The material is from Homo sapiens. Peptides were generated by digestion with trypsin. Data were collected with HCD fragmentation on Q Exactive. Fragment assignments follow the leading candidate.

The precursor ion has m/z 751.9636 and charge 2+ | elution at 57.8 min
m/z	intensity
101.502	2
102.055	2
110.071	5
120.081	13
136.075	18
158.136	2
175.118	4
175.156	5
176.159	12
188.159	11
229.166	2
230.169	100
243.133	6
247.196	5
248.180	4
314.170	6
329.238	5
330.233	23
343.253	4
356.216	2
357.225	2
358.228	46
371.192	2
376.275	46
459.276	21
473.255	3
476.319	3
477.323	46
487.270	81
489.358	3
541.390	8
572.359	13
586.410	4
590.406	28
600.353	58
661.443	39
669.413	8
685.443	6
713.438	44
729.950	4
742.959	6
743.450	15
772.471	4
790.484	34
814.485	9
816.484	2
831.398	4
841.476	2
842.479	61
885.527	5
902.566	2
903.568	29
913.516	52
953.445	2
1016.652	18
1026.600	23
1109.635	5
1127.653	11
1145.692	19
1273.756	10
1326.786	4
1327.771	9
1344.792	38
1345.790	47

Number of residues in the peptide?
9 residues long.

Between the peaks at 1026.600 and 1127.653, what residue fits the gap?
The gap amounts to 101.053; the matching residue is threonine (T) at residue mass 101.048.

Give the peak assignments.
{"y1+": 376.275, "y2+": 477.323, "y3+": 590.406, "y4+": 661.443, "y5+": 790.484, "y6+": 903.568, "y7+": 1016.652, "y8+": 1145.692, "b1+": 358.228, "b2+": 487.270, "b3+": 600.353, "b4+": 713.438, "b5+": 842.479, "b6+": 913.516, "b7+": 1026.600, "b8+": 1127.653, "y5-H2O+": 772.471, "b8-H2O+": 1109.635, "a1+": 330.233, "a2+": 459.276, "a3+": 572.359, "a4+": 685.443, "a5+": 814.485, "a6+": 885.527, "parent-H2O++": 742.959, "parent-NH3++": 743.450, "int EL": 243.133, "int LEA": 314.170, "int ELL": 356.216, "E immonium": 102.055, "tag ion": 230.169}

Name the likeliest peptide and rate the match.
[TMT6plex]-QELLEALTK[TMT6plex]
P(correct): 0.99

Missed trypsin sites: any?
There are none.

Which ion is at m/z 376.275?
m/z 376.275, ion y1+, the last residue (K), charge 1+.

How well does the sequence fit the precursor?
Calculated m/z 751.9633 implies an error of +0.3 ppm.